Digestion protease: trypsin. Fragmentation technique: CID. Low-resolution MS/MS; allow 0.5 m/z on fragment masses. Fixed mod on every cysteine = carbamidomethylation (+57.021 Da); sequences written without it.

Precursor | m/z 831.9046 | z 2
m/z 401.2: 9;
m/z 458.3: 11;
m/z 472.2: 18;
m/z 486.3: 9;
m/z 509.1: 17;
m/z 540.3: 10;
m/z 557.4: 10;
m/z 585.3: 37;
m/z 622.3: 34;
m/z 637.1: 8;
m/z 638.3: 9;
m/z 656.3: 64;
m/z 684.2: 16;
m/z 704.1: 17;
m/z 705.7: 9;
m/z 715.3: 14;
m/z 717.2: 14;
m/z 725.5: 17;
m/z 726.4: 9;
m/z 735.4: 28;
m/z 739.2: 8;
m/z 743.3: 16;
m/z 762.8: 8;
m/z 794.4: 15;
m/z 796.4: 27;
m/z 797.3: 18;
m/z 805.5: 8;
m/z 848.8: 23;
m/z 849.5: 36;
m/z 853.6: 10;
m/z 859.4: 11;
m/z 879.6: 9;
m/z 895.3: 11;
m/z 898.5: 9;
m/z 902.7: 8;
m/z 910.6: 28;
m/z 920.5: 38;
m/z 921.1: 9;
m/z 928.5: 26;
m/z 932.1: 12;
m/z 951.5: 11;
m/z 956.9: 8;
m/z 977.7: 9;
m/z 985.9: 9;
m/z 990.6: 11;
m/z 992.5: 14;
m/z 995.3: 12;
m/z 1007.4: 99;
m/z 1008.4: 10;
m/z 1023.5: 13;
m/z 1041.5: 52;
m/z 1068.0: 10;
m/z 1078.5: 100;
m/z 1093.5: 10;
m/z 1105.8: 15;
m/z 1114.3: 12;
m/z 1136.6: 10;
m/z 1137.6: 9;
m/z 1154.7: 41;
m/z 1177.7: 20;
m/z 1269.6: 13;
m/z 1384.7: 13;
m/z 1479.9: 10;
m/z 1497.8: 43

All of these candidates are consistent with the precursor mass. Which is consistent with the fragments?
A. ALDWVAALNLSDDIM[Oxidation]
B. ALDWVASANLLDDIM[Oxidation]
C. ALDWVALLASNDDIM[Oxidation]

The answer is B. Matched b and y ions per candidate: 12 for A, 18 for B and 11 for C.

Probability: 0.99
Peak annotations:
a4: 458.3
b4: 486.3
y4: 509.1
a5: 557.4
b5: 585.3
y5: 622.3
b6-H2O: 638.3
b6: 656.3
b7-H2O: 725.5
b7-H2O iso1: 726.4
y6: 735.4
b7: 743.3
b8-H2O: 796.4
b8-H2O iso1: 797.3
y7: 849.5
y8: 920.5
b9: 928.5
y9: 1007.4
y9 iso1: 1008.4
b10-H2O: 1023.5
b10: 1041.5
y10: 1078.5
b11-H2O: 1136.6
b11: 1154.7
y11: 1177.7
b12: 1269.6
b13: 1384.7
b14: 1497.8